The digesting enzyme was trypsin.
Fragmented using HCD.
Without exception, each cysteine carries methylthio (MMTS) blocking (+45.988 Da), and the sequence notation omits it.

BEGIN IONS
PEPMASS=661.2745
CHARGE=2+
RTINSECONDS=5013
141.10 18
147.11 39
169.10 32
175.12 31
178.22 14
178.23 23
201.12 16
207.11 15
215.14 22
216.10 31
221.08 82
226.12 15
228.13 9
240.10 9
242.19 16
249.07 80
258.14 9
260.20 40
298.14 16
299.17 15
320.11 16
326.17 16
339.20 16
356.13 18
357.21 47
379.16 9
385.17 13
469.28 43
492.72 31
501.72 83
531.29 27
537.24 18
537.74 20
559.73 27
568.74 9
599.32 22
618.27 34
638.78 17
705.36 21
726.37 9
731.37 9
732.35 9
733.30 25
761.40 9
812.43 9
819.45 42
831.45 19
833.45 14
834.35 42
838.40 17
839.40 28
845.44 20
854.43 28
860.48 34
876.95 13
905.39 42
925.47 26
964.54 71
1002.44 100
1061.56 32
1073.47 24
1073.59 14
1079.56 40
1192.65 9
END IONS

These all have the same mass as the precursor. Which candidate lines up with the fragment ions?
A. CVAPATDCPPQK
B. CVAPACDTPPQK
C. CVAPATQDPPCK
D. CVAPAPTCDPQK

A
How many b and y ions does each candidate match? 12 for A, 10 for B, 10 for C and 9 for D.

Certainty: 0.99
What each peak is: 1002.44 -> y9+; 501.72 -> y9++; 221.08 -> a2+; 249.07 -> b2+; 469.28 -> y4+; 834.35 -> y7+; 905.39 -> y8+; 147.11 -> y1+; 618.27 -> y5+; 492.72 -> y9-H2O++; 733.30 -> y6+; 1073.47 -> y10+; 537.74 -> y10++ iso1; 537.24 -> y10++; 339.20 -> int(VAPA); 320.11 -> b3+; 385.17 -> int(PATD); 258.14 -> y2-NH3+
Further peaks fit a co-eluting peptide: KLDPELHLDIK, 2+, precursor 660.88. Ions: 242.19 -> b2+; 260.20 -> y2+; 357.21 -> b3+; 833.45 -> b7+; 964.54 -> y8+; 1061.56 -> b9+; 1192.65 -> y10+